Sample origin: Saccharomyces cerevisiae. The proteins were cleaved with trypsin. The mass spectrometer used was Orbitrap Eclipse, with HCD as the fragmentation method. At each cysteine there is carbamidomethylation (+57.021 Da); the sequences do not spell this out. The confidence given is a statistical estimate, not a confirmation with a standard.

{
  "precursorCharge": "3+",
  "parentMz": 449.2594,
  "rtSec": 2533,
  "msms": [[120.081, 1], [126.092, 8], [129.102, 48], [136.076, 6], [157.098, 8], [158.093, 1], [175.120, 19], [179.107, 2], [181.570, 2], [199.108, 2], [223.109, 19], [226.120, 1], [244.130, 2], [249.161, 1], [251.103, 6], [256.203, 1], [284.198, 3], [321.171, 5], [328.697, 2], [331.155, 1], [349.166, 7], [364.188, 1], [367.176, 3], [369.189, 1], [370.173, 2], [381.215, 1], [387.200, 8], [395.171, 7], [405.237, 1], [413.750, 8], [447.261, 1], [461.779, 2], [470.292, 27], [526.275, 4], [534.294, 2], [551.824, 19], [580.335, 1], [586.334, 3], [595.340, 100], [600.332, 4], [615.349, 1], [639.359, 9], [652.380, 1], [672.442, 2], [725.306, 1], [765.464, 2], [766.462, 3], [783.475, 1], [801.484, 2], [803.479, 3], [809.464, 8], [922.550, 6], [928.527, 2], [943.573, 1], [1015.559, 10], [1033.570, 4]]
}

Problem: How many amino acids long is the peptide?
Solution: 11 residues long.

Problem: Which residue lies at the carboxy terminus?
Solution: It is arginine (R).

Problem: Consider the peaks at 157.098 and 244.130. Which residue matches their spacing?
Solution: A gap of 87.032 fits serine (S), residue mass 87.032.

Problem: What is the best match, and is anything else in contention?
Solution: GVSYLK[+42.0106]LRPDR
Confidence in the match: 99%
Runners-up: none

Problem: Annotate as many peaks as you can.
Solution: K(ac)-NH3 immonium (126.092), a2 (129.102), Y immonium (136.076), b2 (157.098), y1-NH3 (158.093), y1 (175.120), int(SY-CO) (223.109), b3-H2O (226.120), b3 (244.130), int(SY) (251.103), int(LK[+42.0106]-CO) (256.203), int(LK[+42.0106]) (284.198), y5 2+ (328.697), int(SYL) (364.188), y3-H2O (369.189), y3-NH3 (370.173), y3 (387.200), y6-NH3 2+ (405.237), y6 2+ (413.750), int(YLK[+42.0106]) (447.261), y7-NH3 2+ (461.779), y7 2+ (470.292), y4-NH3 (526.275), int(SYLK[+42.0106]) (534.294), y8 2+ (551.824), b10 2+ (586.334), y9 2+ (595.340), y5-NH3 (639.359), y6-NH3 (809.464), y7-NH3 (922.550)

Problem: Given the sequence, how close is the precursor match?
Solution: Theoretical m/z = 449.2577, thus error = +3.7 ppm.

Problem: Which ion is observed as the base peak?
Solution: m/z 595.340 is identified as y9 2+, representing the last 9 residues (SYLKLRPDR), charge 2+.